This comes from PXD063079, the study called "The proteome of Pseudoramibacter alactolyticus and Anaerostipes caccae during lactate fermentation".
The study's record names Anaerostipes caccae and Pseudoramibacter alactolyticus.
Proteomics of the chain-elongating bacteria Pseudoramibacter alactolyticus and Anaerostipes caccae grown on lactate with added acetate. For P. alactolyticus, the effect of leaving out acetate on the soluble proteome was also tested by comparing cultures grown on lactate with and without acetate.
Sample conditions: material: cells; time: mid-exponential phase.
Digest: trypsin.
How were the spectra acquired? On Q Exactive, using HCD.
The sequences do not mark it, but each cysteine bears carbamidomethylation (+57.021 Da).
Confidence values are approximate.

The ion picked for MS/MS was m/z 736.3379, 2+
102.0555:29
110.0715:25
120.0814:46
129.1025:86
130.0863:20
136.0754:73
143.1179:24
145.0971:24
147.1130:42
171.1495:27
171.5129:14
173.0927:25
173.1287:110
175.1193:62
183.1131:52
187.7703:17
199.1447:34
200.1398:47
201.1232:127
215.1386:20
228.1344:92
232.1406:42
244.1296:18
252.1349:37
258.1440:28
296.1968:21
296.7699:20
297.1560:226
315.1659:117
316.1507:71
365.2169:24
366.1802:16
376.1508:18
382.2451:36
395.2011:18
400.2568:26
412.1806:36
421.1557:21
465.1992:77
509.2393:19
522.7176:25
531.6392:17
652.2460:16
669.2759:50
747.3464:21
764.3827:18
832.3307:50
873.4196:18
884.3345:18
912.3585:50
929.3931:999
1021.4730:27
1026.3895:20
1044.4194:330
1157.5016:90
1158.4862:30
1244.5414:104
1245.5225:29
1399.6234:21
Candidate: GGISIDPYCNYGR (near certain)
Mods: only the fixed ones; Calculated monoisotopic mass: 1470.6562 Da; Precursor error: +3.5 ppm; Explained intensity: 77%; Cleavages seen: 10 of 12; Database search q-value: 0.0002
Peak assignments: 136.0754 = immonium Y, 173.1287 = internal IS-CO, 175.1193 = y1, 183.1131 = internal IS-H2O, 200.1398 = a3, 201.1232 = internal IS, 228.1344 = b3, 232.1406 = y2, 258.1440 = internal GIS, 297.1560 = b4-H2O, 315.1659 = b4, 316.1507 = internal SID, 376.1508 = internal DPY, 395.2011 = y3, 421.1557 = internal PYC, 465.1992 = y7²⁺, 509.2393 = y4, 522.7176 = y8²⁺, 652.2460 = y5-NH3, 669.2759 = y5, 832.3307 = y6, 912.3585 = y7-NH3, 929.3931 = y7, 1044.4194 = y8, 1157.5016 = y9, 1244.5414 = y10